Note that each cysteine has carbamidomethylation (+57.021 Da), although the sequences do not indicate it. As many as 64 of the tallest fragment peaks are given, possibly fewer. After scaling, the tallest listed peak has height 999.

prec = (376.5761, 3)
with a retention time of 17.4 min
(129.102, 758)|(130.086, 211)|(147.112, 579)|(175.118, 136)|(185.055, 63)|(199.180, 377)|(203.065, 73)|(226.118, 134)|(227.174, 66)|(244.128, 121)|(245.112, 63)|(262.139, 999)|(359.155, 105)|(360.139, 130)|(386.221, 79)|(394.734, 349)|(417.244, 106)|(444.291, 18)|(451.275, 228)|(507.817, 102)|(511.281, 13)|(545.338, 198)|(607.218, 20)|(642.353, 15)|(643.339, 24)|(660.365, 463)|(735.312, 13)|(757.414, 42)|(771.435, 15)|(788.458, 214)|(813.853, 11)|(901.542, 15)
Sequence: LLIKDKIER (0.99)
PTMs: none; Chemical formula: C51H94N14O14; Mass error: -0.8 ppm; Explained intensity: 44%; Cleavages seen: 7 of 8; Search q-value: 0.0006; Observed mass: 1126.706 Da
Assigned peaks: y1 (175.12) | a2 (199.18) | b2 (227.17) | int. KD (244.13) | y6-NH3²⁺ (386.22) | y6²⁺ (394.73) | y3 (417.24) | y7²⁺ (451.28) | y8²⁺ (507.82) | y4 (545.34) | y5-H2O (642.35) | y5-NH3 (643.34) | y5 (660.37) | y6-NH3 (771.44) | y6 (788.46) | y7 (901.54)

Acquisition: enzyme=trypsin. The peptide ions were fragmented by HCD; the mass spectrometer was Orbitrap Fusion Lumos.